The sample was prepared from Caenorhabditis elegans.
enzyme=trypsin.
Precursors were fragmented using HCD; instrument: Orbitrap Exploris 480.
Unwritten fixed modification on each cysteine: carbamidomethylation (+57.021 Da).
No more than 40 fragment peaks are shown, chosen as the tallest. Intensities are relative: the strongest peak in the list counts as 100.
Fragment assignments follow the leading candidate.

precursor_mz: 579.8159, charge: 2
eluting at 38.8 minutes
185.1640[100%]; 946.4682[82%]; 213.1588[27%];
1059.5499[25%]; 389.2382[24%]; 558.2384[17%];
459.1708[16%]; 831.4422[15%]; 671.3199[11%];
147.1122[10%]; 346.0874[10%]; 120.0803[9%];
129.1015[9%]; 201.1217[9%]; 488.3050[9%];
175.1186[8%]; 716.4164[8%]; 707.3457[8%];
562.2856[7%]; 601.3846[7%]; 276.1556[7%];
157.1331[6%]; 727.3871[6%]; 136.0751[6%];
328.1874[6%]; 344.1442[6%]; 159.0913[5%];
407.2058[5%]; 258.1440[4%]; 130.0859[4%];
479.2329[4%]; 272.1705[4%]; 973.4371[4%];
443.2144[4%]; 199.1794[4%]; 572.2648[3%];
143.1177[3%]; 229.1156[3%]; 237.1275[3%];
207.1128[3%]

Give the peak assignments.
y1	147.11
y2	276.16
y3	389.24
y4	488.31
y5	601.38
y6	716.42
y7	831.44
y8	946.47
y9	1059.55
b2	213.16
b3	328.19
b4	443.21
b5	558.24
b6	671.32
y1-H2O	129.10
y1-NH3	130.09
y2-H2O	258.14
a2	185.16
internal LD-CO	201.12
internal LD	229.12
internal LDD	344.14
internal DDD	346.09
internal LDDD	459.17

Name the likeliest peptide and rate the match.
VLDDDLVLEK
Chance of being right: 0.99

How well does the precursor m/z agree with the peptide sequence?
Since the calculated m/z is 579.8163, the error works out to -0.6 ppm.